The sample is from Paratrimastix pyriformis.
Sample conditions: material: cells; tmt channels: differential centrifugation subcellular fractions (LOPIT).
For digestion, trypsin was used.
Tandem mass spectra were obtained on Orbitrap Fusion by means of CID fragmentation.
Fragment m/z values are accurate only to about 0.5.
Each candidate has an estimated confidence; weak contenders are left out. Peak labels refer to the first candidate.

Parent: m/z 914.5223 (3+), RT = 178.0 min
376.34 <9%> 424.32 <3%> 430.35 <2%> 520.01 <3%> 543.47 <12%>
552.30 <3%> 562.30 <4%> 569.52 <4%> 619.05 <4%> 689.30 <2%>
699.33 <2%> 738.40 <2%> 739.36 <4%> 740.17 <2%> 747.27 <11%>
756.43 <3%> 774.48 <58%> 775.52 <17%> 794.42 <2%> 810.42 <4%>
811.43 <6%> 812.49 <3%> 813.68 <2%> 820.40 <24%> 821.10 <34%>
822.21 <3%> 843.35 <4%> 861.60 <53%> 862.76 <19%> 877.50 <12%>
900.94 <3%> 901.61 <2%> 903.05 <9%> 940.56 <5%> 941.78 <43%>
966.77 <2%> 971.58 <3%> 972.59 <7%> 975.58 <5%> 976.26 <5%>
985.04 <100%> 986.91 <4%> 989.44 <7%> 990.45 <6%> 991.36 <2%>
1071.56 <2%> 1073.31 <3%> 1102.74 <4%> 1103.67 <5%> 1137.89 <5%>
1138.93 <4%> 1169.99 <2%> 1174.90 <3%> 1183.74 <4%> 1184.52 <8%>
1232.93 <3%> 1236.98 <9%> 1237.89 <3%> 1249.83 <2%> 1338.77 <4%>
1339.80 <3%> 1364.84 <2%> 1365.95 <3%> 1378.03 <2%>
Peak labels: [(376.34, "y_1"), (430.35, "b_2"), (543.47, "b_3"), (562.30, "y_2"), (619.05, "b_10^2"), (747.27, "b_12^2"), (756.43, "y_4-H2O"), (774.48, "y_4"), (775.52, "y_4 M+1"), (820.40, "b_13^2"), (861.60, "y_5"), (862.76, "y_5 M+1"), (877.50, "b_14^2"), (966.77, "y_14^2"), (971.58, "y_6-H2O"), (972.59, "y_6-NH3"), (985.04, "b_16^2"), (1102.74, "y_7"), (1137.89, "b_9"), (1138.93, "b_9 M+1"), (1183.74, "b_19^2"), (1236.98, "b_10"), (1237.89, "b_10 M+1"), (1249.83, "y_8"), (1364.84, "b_11")]
Top hit: [+229.1629]-TVLPVAMPVVQQFLQSPDWK[+229.1629] 0.99
Molecular formula: C123[13C]8H207N27[15N]2O32S | Explained intensity: 64% | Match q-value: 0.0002 | Species: Paratrimastix pyriformis